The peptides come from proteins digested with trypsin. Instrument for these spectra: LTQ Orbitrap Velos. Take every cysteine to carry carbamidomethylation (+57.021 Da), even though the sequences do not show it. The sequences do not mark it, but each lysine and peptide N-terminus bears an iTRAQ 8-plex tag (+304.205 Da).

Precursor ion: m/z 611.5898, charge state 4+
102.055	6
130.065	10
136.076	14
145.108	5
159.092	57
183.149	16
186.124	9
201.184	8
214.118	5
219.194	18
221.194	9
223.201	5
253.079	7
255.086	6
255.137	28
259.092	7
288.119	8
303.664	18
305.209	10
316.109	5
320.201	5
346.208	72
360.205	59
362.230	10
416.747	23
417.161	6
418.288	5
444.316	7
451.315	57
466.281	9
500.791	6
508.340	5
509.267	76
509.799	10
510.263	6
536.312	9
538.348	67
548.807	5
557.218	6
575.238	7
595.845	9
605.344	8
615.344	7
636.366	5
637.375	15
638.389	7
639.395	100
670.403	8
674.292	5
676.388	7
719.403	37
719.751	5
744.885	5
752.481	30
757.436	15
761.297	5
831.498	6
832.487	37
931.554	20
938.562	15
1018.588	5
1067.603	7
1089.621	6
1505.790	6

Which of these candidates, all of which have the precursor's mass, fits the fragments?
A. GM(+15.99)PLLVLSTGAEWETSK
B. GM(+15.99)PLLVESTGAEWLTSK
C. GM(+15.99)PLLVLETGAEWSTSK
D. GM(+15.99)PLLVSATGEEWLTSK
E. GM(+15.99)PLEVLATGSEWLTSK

Answer: D
b and y ions with a match: 9 for A, 13 for B, 9 for C, 15 for D and 11 for E.

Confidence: firm, 99%
Annotation:
ion	m/z
immonium E	102.055
immonium W	159.092
internal EE	259.092
internal TGE	288.119
tag ion	305.209
y3^2	320.201
b1	362.230
internal TGEE	417.161
y1	451.315
b2	509.267
y2	538.348
y3	639.395
b4	719.403
y4	752.481
b5	832.487
b6	931.554
y5	938.562
b7	1018.588
y6	1067.603
b8	1089.621
b12	1505.790